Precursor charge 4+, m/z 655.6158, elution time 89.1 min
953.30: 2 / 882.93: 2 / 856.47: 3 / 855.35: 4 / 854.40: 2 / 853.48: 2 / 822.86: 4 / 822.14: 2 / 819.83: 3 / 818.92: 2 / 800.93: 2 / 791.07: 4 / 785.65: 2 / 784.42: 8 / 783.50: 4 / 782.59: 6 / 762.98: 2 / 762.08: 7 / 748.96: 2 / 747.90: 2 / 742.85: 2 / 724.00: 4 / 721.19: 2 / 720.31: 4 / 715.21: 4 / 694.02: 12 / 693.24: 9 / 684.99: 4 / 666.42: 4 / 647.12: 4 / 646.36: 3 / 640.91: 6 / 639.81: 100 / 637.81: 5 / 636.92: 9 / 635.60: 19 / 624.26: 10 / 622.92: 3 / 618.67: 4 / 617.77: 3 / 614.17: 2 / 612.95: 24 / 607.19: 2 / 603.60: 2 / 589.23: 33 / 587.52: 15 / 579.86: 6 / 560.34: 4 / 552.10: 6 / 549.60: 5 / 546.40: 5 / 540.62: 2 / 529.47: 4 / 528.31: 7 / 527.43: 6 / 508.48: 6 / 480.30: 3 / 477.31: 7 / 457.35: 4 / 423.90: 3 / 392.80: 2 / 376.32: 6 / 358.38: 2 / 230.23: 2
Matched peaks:
589.23: b12+++
612.95: b13+++
635.60: y15+++
587.52: b1 or b6++
624.26: y3
636.92: b7++
693.24: b8++
784.42: y4
762.08: b9++
477.31: y2
376.32: y1
855.35: y5
724.00: y11++
617.77: y9++
480.30: b4++
Candidate peptides:
1. [+229.1629]-K[+229.1629]QMIVDVIHGGQAC[+57.0215]M[+15.9949]TK[+229.1629] [99%]
Precursor mass error: +1.0 ppm
Matched intensity: 38%
Backbone bonds with an ion: 11 of 16
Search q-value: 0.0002
Taxon: Paratrimastix pyriformis
Neutral mass: 2618.434 Da
Order taken from the database: K1-Q2, M3-I4, V5-D6, G10-Q12

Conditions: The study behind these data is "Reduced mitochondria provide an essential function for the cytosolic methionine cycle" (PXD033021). Taxon: Paratrimastix pyriformis. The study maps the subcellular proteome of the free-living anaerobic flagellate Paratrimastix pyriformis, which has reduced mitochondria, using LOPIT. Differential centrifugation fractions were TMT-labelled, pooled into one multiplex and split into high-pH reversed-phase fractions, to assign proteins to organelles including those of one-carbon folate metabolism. Experimental condition: material: cells; tmt channels: differential centrifugation subcellular fractions (LOPIT). The proteins underwent trypsin digestion. The fragmentation method was CID, and the measurements were made on Orbitrap Fusion. Fragments were measured at unit resolution, so match them within 0.5 m/z.